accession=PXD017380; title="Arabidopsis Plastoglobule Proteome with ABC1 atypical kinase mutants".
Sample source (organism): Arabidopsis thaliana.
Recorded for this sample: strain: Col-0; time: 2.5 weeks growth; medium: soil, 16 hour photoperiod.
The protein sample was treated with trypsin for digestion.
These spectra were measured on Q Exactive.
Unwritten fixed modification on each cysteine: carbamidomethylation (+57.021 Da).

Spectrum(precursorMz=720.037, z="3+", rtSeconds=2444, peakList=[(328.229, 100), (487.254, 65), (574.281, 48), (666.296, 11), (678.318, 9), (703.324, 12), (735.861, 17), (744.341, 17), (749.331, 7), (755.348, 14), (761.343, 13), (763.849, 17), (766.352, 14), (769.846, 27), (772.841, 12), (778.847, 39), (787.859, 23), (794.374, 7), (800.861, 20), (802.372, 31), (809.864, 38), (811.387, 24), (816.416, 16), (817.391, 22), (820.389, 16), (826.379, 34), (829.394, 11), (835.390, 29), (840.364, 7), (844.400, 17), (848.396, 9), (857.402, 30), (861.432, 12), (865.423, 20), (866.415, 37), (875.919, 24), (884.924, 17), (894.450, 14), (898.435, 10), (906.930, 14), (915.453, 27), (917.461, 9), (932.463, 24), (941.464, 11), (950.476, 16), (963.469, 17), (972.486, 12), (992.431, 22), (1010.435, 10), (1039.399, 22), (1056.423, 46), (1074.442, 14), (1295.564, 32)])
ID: TLLVLSGVTSISM(+15.99)LESPENK + an aluminium ion in place of three protons (+23.958 Da) (site open)
Assignment confidence: about even, 40%
Peaks accounted for: 328.229 = b3, 487.254 = y4, 574.281 = y5, 1056.423 = y9-H2O, 809.864 = y15 2+, 866.415 = y16 2+, 857.402 = y16-H2O 2+, 800.861 = y15-H2O 2+, 963.469 = y18-H2O 2+, 906.930 = y17-H2O 2+, 1074.442 = y9, 766.352 = y14 2+, 972.486 = y18 2+, 1010.435 = y9-CH4SO, 840.364 = y7